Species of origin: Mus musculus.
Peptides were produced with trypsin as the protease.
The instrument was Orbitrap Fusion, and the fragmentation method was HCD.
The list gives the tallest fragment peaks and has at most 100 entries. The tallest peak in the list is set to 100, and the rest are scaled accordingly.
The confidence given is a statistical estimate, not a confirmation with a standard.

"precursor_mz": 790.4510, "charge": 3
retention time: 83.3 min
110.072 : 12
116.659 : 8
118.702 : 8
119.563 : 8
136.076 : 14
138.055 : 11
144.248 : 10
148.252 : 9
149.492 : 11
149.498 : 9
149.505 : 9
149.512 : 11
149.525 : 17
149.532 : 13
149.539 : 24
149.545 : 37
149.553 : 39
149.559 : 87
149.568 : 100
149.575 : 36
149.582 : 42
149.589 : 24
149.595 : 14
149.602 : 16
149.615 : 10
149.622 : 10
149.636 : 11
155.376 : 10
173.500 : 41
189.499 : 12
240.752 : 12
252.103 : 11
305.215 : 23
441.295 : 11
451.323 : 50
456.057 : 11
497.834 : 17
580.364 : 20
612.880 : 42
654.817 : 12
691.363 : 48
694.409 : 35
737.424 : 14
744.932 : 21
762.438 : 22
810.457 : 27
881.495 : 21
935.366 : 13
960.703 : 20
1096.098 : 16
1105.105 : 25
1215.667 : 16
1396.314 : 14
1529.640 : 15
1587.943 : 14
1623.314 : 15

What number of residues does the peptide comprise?
Length: 13 residues.

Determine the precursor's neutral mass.
In daltons, 2368.331, from (m/z − 1.00728) × 3.

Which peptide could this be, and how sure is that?
[+304.2071]-K[+304.2071]GSITEYTATEEK[+304.2071]
Assignment confidence: very strong

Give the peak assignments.
451.323 y1; 580.364 y2; 810.457 y4; 881.495 y5; 441.295 b3^2+; 497.834 b4^2+; 612.880 b6^2+; 694.409 b7^2+; 744.932 b8^2+; 136.076 imm Y; 305.215 intact tag